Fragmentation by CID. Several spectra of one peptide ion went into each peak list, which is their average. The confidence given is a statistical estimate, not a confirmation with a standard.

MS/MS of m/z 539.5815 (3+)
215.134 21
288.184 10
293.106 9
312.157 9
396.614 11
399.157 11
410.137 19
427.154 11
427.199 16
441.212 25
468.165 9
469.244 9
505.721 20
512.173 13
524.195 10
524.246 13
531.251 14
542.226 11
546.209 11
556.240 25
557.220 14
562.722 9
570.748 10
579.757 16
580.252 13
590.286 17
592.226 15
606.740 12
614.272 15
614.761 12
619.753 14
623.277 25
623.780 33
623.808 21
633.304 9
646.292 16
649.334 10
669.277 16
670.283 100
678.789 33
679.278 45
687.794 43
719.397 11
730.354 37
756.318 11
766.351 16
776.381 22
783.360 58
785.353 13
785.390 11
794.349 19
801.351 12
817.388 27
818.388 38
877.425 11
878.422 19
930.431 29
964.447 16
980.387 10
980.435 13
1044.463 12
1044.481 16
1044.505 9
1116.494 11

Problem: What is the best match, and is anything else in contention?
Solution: EIESNNFLNDHER - 99%

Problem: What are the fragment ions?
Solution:
| m/z | ion |
|---|---|
| 670.283 | y5 |
| 783.360 | y6 |
| 679.278 | y11-NH3(2+) |
| 687.794 | y11(2+) |
| 623.780 | y10(2+) isotope |
| 678.789 | y11-H2O(2+) |
| 930.431 | y7 |
| 623.277 | y10(2+) |
| 556.240 | y4 |
| 441.212 | y3 |
| 215.134 | a2 |
| 579.757 | y9(2+) |
| 1044.481 | y8 |
| 669.277 | b6-H2O |
| 766.351 | y6-NH3 |
| 614.272 | y10-H2O(2+) |
| 580.252 | y9(2+) isotope |
| 614.761 | y10-NH3(2+) |
| 1044.463 | b9-NH3 |
| 570.748 | y9-H2O(2+) |

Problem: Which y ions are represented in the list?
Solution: y3, y4, y5, y6, y7, y8, y9, y10 and y11.